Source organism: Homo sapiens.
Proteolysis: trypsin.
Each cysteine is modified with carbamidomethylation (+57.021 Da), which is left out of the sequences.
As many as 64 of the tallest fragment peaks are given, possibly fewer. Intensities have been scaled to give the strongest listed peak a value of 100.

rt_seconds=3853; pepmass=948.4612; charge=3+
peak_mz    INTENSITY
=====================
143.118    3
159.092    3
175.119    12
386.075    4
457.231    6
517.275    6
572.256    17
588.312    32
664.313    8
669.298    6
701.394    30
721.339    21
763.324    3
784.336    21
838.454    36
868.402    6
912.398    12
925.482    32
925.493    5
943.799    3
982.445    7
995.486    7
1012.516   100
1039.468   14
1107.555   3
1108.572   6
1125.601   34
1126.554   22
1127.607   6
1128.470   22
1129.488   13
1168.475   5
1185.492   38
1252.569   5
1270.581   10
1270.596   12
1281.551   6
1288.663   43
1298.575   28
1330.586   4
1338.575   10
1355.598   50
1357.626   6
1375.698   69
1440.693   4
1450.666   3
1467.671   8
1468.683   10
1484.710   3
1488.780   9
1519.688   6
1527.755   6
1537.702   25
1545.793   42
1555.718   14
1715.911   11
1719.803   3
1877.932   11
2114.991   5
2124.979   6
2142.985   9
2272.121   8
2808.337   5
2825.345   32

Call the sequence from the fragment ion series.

With a charge of 3+, the precursor at m/z 948.4612 amounts to 2842.362 Da as a neutral molecule.

Stepping through the y ions from the C-terminus, beginning from water plus a proton (19.018):
y1 175.119: +156.101 = R
y ion 517.275: +342.156 = a gap that this step does not resolve
y ion 588.312: +71.037 = A
y ion 701.394: +113.082 = L/I
y ion 838.454: +137.060 = H
y ion 925.482: +87.028 = S
y ion 1012.516: +87.034 = S
y ion 1125.601: +113.085 = L/I
y ion 1288.663: +163.062 = Y
y ion 1375.698: +87.035 = S
y ion 1488.780: +113.082 = L/I
y ion 1545.793: +57.013 = G
y ion 1715.911: +170.118 = a gap (could be A + V, or G + L/I, in either order)
y ion 2272.121: +556.210 = a gap that this step does not resolve
MH+ minus the last y ion: 571.25 = a gap that this step does not resolve

b series | from N-terminus | start H+ (1.007):
b ion 457.231: +456.224 = a gap that this step does not resolve
b ion 572.256: +115.025 = D
b ion 784.336: +212.080 = a gap (could be D + P, in either order)
b ion 912.398: +128.062 = Q
b ion 1128.470: +216.072 = a gap (could be D + T, or E + S, in either order)
b ion 1185.492: +57.022 = G
b ion 1298.575: +113.083 = L/I
b ion 1355.598: +57.023 = G
b ion 1468.683: +113.085 = L/I
b ion 1555.718: +87.035 = S
b ion 2142.985: +587.267 = a gap that this step does not resolve

Reading, N- to C-terminus: [gap 456.224]D[gap 212.080]Q[gap 216.072]GLGLSYLSSHLA[gap 342.156]R (unresolved stretches are given as masses). Leu and Ile weigh the same, so both are written L.

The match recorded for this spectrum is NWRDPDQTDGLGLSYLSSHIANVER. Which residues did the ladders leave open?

NWR weighs 456.223, for the gap of 456.224.
PD weighs 212.080, for the gap of 212.080.
TD weighs 216.075, for the gap of 216.072.
NVE weighs 342.154, for the gap of 342.156.
The peptide's calculated mass is 2842.363 Da.

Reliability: confident
Peak identities: 1012.516 is y9, 1375.698 is y12, 1355.598 is b12, 1288.663 is y11, 1545.793 is y14, 1185.492 is b10, 838.454 is y7, 1125.601 is y10, 588.312 is y5, 925.482 is y8, 701.394 is y6, 1298.575 is b11, 1537.702 is b14-H2O, 1128.470 is b9, 784.336 is b6, 572.256 is b4, 1555.718 is b14, 175.119 is y1, 912.398 is b7, 1715.911 is y16, 1270.581 is a11, 1468.683 is b13, 1338.575 is b12-NH3, 2142.985 is b19, 1488.780 is y13, 2272.121 is y21, 995.486 is y9-NH3, 2124.979 is b19-H2O, 517.275 is y4, 1108.572 is y10-NH3, 457.231 is b3, 1281.551 is b11-NH3, 1168.475 is b10-NH3, 2114.991 is a19, 1440.693 is a13, 1450.666 is b13-H2O, 159.092 is imm W